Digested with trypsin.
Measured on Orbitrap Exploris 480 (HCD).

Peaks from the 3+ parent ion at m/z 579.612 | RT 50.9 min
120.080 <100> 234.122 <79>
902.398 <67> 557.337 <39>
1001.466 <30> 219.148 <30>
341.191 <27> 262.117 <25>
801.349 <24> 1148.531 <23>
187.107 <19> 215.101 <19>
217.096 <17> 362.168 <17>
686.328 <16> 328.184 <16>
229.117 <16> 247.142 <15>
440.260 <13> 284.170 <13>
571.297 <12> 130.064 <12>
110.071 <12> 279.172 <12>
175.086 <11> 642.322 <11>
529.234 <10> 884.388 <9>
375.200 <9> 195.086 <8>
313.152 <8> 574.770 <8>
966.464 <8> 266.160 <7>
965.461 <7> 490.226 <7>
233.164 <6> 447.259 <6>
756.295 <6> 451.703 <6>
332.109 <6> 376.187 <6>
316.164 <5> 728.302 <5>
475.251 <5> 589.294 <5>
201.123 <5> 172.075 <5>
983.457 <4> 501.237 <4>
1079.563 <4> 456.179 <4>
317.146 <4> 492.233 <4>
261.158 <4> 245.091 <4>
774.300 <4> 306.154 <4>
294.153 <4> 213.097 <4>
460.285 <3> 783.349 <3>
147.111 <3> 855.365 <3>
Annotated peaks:
* 147.111 = y1 +K
* 284.170 = y2 +H
* 341.191 = y3 +G
* 440.260 = y4 +V
* 571.297 = y5 +M
* 686.328 = y6 +D
* 801.349 = y7 +D
* 902.398 = y8 +T
* 451.703 = y8^2
* 1001.466 = y9 +V
* 501.237 = y9^2
* 1148.531 = y10 +F
* 574.770 = y10^2
* 262.117 = b2 +NF
* 375.200 = b3 +I
* 490.226 = b4 +D
* 589.294 = b5 +V
* 266.160 = y2-18
* 884.388 = y8-18
* 983.457 = y9-18
* 492.233 = y9-18^2
* 245.091 = b2-17
* 234.122 = a2
* 187.107 = internal DV-28
* 195.086 = internal GH
* 201.123 = internal VT
* 215.101 = internal DV
* 219.148 = internal VF-28
* 229.117 = internal ID
* 233.164 = internal FI-28
* 247.142 = internal VF
* 261.158 = internal FI
* 294.153 = internal VGH
* 328.184 = internal IDV
* 332.109 = internal TDD
* 362.168 = internal DVF
* 376.187 = internal FID
* 447.259 = internal VFVT
* 475.251 = internal FIDV
* 110.071 = imm H
* 120.080 = imm F
Sequence: NFIDVFVTDDMVGHK
Assignment confidence: high, 99%
Modifications: none
Formula: C78H117N19O24S
Calculated mass: 1735.8240 Da
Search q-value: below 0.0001
Neutral mass: 1735.814 Da
Order taken from the database: N1-F2
Apparently also in the isolation window: DYLHLPPEIVPATLR (3+, m/z 578.65): y4 460.285, b4 529.234, y5 557.337, b5 642.322, b8 965.461